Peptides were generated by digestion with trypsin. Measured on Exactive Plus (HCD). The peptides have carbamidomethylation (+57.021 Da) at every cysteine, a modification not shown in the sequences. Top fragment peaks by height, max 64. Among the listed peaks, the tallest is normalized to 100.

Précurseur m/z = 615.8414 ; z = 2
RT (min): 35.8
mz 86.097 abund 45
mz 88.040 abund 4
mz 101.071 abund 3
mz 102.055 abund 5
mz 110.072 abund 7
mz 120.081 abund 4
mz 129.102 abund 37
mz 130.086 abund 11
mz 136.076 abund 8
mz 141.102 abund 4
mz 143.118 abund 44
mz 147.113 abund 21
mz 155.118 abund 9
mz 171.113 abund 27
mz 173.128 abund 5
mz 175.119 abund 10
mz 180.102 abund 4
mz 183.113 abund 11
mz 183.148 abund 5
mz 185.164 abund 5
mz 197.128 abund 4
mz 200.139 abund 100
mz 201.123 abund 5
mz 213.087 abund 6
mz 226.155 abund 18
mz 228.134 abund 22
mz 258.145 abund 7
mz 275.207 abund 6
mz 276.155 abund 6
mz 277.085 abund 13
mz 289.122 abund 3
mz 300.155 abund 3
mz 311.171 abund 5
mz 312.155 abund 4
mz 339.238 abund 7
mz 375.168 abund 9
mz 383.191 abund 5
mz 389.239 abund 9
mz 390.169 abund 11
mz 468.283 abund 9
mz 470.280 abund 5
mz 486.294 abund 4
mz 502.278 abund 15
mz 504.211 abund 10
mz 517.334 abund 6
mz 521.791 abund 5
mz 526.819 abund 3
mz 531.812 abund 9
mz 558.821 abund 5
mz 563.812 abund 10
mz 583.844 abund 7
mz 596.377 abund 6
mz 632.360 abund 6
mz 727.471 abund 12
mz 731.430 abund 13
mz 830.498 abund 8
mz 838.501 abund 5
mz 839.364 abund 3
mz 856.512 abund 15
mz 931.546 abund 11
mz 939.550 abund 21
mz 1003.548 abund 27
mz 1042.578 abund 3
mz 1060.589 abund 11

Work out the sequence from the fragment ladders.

The precursor at m/z 615.8414, charge 2+, has a neutral mass of 1229.668 Da.

Starting from water plus a proton (19.018), the y series reads from the C-terminus:
y1 147.113: +128.095 = K
y2 276.155: +129.042 = E
y3 389.239: +113.084 = L/I
y4 517.334: +128.095 = K
y6 727.471: +210.137 = maybe L/I + P; order not shown
y7 856.512: +129.041 = E
y8 1003.548: +147.036 = M(+15.99)
From the last y ion to the intact peptide (MH+): 227.13 = maybe A + R, or L/I + N, or Q + V; order not shown

b-ion ladder, read starting at the N-terminus, from a single proton (1.007):
b2 228.134: +227.127 = maybe A + R, or L/I + N, or Q + V; order not shown
b3 375.168: +147.034 = M(+15.99)
b4 504.211: +129.043 = E

Result: {227.127}M(ox)E{210.137}KLEK, incomplete where a mass is shown. Each L may be isoleucine.

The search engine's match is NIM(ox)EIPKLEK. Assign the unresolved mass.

The gap of 227.127 is NI, calculated 227.127.
The gap of 210.137 is IP, calculated 210.137.
Its calculated mass is 1229.669 Da, and the precursor gives 1229.668.

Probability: 0.99
Marked peaks:
86.097 L/I immonium
102.055 E immonium
129.102 y1-H2O
130.086 y1-NH3
147.113 y1
200.139 a2
226.155 int PK
228.134 b2
258.145 y2-H2O
276.155 y2
277.085 int M(ox)E
311.171 b3-CH4SO
339.238 int IPK
375.168 b3
389.239 y3
390.169 int IM(ox)E
468.283 int EIPK
470.280 y8-CH4SO^2
502.278 y8^2
504.211 b4
517.334 y4
526.819 y9-CH4SO^2
558.821 y9^2
583.844 prec-CH4SO^2
596.377 y5-H2O
727.471 y6
838.501 y7-H2O
856.512 y7
939.550 y8-CH4SO
1003.548 y8